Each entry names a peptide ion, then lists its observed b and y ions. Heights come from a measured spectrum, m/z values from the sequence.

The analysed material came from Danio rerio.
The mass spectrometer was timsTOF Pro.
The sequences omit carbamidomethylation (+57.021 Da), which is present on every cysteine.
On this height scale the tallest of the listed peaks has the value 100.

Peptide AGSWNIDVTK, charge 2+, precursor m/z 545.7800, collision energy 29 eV
216.098	46	b3
248.160	49	y2
347.229	54	y3
462.256	64	y4
516.220	32	b5
575.340	51	y5
629.304	36	b6
689.383	100	y6
744.331	55	b7
875.462	69	y7
962.494	48	y8
1019.516	34	y9

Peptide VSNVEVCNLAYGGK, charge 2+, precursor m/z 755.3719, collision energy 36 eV
261.156	33	y3
301.151	100	b3
400.219	55	b4
424.219	76	y4
495.256	48	y5
529.262	26	b5
608.340	55	y6
628.330	8	b6
722.383	25	y7
788.361	8	b7
882.414	40	y8
981.482	18	y9
1015.488	50	b9
1110.525	19	y10
1209.593	8	y11
1323.636	8	y12

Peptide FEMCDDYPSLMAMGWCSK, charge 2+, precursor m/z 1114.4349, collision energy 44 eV
277.118	16	b2
394.175	47	y3
408.159	100	b3
580.255	42	y4
637.276	76	y5
683.216	47	b5
768.317	47	y6
798.243	80	b6
839.354	45	y7
961.307	51	b7
970.394	65	y8
1267.563	58	y11

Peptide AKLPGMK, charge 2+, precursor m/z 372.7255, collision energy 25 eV
278.153	40	y2
313.223	45	b3
335.175	27	y3
432.228	100	y4
467.298	66	b5
545.312	98	y5
598.338	49	b6
673.407	19	y6

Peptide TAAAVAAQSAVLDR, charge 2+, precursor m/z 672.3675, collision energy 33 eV
244.129	17	b3
290.146	33	y2
315.166	80	b4
403.230	57	y3
414.235	100	b5
485.272	42	b6
502.298	32	y4
556.309	28	b7
573.336	42	y5
660.367	40	y6
684.367	20	b8
771.400	41	b9
788.426	51	y7
842.437	10	b10
859.463	68	y8
930.500	36	y9
941.505	25	b11
1029.569	8	y10
1100.606	11	y11
1171.643	9	y12

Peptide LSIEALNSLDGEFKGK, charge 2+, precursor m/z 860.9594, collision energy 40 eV
204.134	21	y2
314.207	13	b3
332.229	43	y3
443.250	90	b4
479.298	100	y4
514.287	10	b5
608.340	44	y5
627.371	32	b6
665.362	38	y6
741.414	51	b7
780.389	44	y7
828.446	17	b8
893.473	20	y8
941.530	29	b9
980.505	38	y9
1056.557	50	b10
1094.548	8	y10
1207.632	8	y11
1278.669	38	y12
1407.711	34	y13